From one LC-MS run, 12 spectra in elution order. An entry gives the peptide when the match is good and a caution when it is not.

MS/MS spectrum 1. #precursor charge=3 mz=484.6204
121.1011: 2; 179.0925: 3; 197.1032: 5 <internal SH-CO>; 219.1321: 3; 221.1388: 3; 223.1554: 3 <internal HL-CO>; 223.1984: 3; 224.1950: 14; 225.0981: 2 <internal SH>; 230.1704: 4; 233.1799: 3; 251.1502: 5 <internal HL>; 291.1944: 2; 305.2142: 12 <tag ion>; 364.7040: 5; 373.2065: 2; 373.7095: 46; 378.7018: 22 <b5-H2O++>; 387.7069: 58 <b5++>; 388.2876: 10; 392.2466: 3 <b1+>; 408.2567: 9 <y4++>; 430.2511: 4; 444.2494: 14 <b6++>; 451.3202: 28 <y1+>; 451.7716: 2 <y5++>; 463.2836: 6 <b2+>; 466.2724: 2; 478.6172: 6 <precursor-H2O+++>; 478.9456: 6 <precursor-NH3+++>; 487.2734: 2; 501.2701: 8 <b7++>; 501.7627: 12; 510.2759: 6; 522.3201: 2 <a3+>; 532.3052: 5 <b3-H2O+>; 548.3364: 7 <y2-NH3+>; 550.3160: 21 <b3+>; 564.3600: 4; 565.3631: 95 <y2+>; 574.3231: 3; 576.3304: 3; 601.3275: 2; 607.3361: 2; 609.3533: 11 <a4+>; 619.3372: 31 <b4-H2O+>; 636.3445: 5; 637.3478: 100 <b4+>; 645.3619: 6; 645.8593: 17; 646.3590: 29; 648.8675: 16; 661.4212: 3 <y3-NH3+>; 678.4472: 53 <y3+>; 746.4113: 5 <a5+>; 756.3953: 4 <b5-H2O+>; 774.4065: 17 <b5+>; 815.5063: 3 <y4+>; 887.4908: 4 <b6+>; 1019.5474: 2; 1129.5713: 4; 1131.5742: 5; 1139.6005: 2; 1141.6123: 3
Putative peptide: [+304.2071]-SASSHLNK[+304.2071] (0.99)
Modified residues: a TMTpro tag on the N-terminus and a TMTpro tag on K8
Precursor error: +0.3 ppm
Share of listed intensity explained: 71%
Protein: Glutamine synthetase (Glul, P15105)
Protein positions: 4-11

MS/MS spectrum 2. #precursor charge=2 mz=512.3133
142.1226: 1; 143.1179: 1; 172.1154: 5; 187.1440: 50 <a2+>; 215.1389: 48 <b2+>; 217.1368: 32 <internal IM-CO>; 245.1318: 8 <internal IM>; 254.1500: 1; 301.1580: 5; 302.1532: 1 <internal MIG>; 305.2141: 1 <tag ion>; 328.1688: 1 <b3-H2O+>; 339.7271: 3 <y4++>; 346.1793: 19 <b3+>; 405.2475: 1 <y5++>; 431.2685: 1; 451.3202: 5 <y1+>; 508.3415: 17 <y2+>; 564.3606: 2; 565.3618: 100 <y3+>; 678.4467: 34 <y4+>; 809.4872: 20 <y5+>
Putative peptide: TIMIGGK[+304.2071] (0.99)
Modified residues: a TMTpro tag on K7
Precursor error: +0.2 ppm
Share of listed intensity explained: 95%
Protein: Glycogen phosphorylase, muscle form (Pygm, Q9WUB3)
Protein positions: 603-609

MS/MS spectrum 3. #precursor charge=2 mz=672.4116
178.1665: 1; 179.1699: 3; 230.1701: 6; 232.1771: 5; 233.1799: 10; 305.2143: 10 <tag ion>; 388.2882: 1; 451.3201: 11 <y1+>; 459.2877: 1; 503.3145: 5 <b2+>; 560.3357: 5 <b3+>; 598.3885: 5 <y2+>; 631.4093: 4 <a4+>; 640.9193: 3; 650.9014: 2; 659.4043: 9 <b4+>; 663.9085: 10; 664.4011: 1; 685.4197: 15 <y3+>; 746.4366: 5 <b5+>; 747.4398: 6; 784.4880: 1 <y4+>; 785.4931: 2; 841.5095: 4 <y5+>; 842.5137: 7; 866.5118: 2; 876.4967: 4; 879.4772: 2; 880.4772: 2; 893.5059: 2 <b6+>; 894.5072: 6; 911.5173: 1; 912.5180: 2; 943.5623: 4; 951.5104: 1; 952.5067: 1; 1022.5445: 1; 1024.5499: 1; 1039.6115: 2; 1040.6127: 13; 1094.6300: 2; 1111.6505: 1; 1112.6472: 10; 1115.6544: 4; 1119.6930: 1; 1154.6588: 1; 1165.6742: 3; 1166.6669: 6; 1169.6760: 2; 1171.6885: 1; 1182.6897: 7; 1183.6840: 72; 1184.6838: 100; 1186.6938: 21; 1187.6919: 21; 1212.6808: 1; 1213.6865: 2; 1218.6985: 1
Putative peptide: [+304.2071]-PTGVSFK[+304.2071] (0.98)
Modified residues: a TMTpro tag on the N-terminus and a TMTpro tag on K7
Precursor error: -1.4 ppm
Share of listed intensity explained: 17%
Protein: CCR4-NOT transcription complex subunit 1 (Cnot1, Q6ZQ08)
Protein positions: 1056-1062

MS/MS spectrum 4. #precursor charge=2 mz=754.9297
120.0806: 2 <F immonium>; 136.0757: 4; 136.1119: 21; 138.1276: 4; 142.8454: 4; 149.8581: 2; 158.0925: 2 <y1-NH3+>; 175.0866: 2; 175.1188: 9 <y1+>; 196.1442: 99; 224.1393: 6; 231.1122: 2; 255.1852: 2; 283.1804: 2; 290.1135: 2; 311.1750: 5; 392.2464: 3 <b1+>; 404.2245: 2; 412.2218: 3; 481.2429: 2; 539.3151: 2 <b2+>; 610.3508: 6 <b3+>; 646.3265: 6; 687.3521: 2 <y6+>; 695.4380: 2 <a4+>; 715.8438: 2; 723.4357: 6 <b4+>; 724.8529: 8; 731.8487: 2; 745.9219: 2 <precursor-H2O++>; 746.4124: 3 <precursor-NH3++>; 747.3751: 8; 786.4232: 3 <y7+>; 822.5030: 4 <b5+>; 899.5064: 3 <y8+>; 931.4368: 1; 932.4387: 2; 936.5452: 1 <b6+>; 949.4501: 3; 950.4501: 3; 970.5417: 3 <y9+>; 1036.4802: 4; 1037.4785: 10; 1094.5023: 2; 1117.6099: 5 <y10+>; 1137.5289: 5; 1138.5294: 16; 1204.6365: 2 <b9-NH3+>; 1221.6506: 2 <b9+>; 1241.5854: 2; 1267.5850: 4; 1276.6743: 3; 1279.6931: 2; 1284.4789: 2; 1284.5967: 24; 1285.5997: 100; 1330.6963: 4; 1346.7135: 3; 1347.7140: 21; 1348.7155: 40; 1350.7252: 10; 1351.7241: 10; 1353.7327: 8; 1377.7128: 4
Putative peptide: [+304.2071]-SFALVNGNNIR (0.90)
Modified residues: a TMTpro tag on the N-terminus
Precursor error: +1.1 ppm
Share of listed intensity explained: 12%
Protein: AP-1 complex subunit gamma-1 (Ap1g1, P22892)
Protein positions: 369-379

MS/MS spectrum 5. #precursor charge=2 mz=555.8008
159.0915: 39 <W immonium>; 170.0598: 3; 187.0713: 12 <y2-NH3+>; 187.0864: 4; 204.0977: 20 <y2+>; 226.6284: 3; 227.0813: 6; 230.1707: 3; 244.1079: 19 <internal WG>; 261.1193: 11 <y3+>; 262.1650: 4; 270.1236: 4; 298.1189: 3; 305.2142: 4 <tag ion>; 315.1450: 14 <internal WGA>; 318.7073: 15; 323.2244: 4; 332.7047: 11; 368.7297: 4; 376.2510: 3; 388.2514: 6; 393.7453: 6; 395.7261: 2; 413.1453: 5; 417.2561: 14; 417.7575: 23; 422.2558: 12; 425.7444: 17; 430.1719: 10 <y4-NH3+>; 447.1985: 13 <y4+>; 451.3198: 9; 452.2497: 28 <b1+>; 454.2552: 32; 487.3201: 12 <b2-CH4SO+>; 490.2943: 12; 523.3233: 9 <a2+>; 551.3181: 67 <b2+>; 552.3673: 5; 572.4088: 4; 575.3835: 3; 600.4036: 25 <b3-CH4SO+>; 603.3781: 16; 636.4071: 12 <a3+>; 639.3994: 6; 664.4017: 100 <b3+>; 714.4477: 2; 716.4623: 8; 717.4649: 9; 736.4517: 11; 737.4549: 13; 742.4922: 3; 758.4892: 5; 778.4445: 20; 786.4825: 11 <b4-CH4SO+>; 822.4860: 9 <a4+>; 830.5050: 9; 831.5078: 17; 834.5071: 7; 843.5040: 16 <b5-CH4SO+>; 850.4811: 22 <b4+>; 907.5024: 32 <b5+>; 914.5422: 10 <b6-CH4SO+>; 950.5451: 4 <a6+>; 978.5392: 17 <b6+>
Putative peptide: [+304.2071]-M[+15.9949]VIWGAN (0.99)
Modified residues: a TMTpro tag on the N-terminus and oxidation on M1
Precursor error: +0.6 ppm
Share of listed intensity explained: 60%
Protein: Serine hydrolase BPHL (Bphl, Q8R164)
Protein positions: 159-165

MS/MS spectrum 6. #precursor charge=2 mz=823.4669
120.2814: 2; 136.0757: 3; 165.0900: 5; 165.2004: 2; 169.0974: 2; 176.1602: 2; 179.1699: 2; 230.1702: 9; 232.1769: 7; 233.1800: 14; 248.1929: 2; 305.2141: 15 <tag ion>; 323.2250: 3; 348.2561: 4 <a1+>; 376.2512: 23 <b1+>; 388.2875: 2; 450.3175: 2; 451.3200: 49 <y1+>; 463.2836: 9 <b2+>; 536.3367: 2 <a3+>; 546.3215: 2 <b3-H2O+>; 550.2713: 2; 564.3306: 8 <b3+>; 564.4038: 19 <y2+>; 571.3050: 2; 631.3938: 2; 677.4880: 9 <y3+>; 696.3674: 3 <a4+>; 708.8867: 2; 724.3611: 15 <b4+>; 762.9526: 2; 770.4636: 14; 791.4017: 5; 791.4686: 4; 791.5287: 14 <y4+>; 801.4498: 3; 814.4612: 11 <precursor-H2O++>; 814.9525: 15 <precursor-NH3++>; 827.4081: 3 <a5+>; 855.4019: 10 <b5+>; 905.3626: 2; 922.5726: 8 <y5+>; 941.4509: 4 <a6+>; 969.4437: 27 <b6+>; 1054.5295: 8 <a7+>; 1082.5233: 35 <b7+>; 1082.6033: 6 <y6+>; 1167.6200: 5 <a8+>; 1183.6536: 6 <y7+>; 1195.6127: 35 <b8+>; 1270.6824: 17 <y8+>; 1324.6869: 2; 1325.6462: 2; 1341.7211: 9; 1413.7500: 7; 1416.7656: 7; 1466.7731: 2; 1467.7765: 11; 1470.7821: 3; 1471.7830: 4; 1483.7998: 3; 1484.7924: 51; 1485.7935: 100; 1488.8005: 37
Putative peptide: [+304.2071]-ASTC[+57.0215]MNLLK[+304.2071] (0.99)
Modified residues: a TMTpro tag on the N-terminus, carbamidomethylation on C4 and a TMTpro tag on K9
Precursor error: +0.3 ppm
Share of listed intensity explained: 52%
Protein: Ubiquitin-protein ligase E3C (Ube3c, Q80U95)
Protein positions: 1048-1056

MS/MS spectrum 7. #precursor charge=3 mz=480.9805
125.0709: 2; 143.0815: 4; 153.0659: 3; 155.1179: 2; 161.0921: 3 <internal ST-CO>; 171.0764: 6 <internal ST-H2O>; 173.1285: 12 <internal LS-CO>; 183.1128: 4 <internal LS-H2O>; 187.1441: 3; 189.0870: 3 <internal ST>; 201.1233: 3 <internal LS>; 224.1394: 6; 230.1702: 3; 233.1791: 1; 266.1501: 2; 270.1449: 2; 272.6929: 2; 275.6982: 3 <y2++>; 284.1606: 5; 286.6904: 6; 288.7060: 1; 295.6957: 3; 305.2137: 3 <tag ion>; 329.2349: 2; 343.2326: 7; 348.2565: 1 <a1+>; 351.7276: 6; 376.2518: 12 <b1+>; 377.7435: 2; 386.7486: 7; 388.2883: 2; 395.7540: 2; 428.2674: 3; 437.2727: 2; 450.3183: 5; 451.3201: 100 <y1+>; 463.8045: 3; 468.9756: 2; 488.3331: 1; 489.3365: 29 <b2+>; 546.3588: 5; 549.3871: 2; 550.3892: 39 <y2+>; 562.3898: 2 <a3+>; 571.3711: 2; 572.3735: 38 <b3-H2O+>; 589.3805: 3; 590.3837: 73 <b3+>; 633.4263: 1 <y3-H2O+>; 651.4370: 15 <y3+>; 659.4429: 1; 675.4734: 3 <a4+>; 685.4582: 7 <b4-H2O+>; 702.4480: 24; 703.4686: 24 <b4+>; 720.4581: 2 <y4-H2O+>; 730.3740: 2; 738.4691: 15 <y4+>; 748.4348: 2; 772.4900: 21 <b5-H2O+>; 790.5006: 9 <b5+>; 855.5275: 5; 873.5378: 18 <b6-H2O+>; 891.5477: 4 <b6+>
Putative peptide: [+304.2071]-ALTLSTVK[+304.2071] (0.99)
Modified residues: a TMTpro tag on the N-terminus and a TMTpro tag on K8
Precursor error: -0.8 ppm
Share of listed intensity explained: 77%

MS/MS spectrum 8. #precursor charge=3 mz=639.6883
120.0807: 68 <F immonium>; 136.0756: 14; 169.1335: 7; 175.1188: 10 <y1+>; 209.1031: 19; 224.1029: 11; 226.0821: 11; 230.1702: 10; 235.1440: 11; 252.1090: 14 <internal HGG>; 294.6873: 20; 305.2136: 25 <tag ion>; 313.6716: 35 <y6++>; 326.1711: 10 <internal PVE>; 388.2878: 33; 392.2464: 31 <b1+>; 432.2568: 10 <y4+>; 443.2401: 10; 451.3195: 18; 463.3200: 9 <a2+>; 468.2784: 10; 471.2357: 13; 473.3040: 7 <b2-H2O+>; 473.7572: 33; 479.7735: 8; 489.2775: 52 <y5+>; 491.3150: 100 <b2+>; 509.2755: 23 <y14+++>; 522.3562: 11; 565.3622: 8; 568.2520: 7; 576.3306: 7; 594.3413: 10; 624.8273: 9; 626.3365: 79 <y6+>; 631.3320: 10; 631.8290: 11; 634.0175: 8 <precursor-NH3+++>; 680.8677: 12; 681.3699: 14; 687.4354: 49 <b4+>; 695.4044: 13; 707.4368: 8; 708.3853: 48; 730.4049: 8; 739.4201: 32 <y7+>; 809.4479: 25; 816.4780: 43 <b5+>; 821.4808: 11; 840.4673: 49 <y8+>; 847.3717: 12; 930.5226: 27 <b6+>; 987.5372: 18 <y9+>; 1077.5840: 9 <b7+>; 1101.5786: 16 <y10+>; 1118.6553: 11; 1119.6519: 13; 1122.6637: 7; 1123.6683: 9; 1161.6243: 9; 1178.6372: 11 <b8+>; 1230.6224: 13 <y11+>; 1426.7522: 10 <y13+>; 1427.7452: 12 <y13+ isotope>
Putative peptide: [+304.2071]-SVPVENFTIHGGLSR (0.99)
Modified residues: a TMTpro tag on the N-terminus
Precursor error: -0.5 ppm
Share of listed intensity explained: 60%
Protein: 2-oxoglutarate dehydrogenase complex component E1 (Ogdh, Q60597)
Protein positions: 623-637

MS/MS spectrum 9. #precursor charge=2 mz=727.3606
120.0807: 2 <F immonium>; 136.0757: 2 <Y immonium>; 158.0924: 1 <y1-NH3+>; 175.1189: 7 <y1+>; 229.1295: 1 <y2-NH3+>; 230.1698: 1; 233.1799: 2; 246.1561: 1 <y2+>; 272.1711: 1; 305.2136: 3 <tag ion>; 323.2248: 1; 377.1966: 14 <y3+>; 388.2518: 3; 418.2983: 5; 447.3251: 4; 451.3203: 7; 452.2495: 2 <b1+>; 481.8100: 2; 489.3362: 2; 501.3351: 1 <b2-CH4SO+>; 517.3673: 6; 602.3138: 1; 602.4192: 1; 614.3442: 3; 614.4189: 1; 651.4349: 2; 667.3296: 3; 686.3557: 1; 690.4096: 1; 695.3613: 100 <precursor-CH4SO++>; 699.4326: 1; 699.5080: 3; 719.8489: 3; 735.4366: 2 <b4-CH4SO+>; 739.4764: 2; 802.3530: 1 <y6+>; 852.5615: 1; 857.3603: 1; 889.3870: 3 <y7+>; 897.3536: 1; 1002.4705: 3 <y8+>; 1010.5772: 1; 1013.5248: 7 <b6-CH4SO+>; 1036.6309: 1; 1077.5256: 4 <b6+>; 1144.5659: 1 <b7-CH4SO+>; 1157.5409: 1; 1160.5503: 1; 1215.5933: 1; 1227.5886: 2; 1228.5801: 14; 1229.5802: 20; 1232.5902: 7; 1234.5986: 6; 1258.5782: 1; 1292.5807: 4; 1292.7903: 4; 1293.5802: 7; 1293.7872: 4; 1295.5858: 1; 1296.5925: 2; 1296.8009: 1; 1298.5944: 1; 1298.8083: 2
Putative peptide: [+304.2071]-M[+15.9949]ISFYDMAR (0.90)
Modified residues: a TMTpro tag on the N-terminus and oxidation on M1
Precursor error: +0.0 ppm
Share of listed intensity explained: 52%
Protein: V-type proton ATPase catalytic subunit A (Atp6v1a, P50516)
Protein positions: 544-552

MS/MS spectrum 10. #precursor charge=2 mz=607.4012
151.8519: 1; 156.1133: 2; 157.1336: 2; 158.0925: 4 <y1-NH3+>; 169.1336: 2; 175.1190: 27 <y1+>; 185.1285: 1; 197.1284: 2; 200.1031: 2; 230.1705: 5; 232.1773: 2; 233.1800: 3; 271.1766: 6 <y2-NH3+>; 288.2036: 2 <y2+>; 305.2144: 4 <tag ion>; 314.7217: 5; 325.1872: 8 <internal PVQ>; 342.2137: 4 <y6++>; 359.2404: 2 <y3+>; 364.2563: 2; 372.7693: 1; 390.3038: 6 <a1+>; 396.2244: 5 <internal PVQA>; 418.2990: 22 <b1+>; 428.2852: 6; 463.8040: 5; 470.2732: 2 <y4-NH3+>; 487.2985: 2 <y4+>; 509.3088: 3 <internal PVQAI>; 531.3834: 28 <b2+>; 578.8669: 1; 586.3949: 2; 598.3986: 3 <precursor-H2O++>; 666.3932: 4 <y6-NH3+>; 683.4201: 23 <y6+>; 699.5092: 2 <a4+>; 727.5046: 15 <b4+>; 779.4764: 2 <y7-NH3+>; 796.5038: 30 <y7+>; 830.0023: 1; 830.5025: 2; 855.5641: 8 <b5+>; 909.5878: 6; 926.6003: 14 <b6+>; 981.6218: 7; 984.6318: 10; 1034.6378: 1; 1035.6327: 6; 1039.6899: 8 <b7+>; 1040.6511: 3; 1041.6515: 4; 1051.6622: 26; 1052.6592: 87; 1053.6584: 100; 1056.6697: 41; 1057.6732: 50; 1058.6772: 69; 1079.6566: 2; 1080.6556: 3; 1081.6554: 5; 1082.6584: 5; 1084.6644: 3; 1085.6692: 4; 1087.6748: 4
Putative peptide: [+304.2071]-ILPVQAIR (0.99)
Modified residues: a TMTpro tag on the N-terminus
Precursor error: -0.0 ppm
Share of listed intensity explained: 33%

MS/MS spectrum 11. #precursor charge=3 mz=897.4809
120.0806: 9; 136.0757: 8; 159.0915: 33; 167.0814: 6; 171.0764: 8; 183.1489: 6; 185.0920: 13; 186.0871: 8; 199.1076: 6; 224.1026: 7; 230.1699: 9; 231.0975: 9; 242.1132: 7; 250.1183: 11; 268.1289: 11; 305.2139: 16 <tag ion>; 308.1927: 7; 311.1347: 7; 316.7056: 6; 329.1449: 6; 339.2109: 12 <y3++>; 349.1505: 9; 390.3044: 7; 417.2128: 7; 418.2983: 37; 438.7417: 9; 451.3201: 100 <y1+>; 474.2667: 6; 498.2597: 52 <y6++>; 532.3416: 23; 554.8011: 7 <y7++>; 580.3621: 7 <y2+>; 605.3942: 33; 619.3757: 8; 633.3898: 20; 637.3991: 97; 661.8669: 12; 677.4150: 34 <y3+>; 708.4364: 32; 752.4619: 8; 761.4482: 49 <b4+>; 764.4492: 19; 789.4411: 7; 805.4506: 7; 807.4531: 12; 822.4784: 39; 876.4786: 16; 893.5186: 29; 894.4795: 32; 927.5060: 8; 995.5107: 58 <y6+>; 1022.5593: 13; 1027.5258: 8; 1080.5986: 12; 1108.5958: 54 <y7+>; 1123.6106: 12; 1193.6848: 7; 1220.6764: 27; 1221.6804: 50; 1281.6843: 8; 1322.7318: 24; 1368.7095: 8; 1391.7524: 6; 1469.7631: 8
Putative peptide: [+304.2071]-NVSRQTSRQMSLC[+57.0215]GTPEK[+304.2071] selected as M+3 (0.45)

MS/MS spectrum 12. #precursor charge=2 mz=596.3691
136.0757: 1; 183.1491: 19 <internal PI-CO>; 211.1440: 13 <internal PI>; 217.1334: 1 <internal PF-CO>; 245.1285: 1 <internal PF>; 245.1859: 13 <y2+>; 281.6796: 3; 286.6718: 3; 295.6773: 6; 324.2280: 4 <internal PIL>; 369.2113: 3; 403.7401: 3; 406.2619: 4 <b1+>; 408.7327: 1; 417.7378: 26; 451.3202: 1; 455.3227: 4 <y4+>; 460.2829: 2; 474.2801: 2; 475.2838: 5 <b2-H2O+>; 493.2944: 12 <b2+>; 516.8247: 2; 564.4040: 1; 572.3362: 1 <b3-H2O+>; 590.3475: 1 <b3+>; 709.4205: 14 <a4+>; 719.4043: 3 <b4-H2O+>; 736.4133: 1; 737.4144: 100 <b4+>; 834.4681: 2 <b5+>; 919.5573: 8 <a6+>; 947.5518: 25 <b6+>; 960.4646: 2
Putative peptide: [+304.2071]-TSPFPILL (0.99)
Modified residues: a TMTpro tag on the N-terminus
Precursor error: +0.1 ppm
Share of listed intensity explained: 80%

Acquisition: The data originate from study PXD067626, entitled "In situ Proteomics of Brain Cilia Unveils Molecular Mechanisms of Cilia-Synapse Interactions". This one is from Mus musculus. The sample: extract: streptavidin-enriched biotinylated proteins; fraction: fraction 10. enzyme=trypsin. Fragment ions were generated by HCD.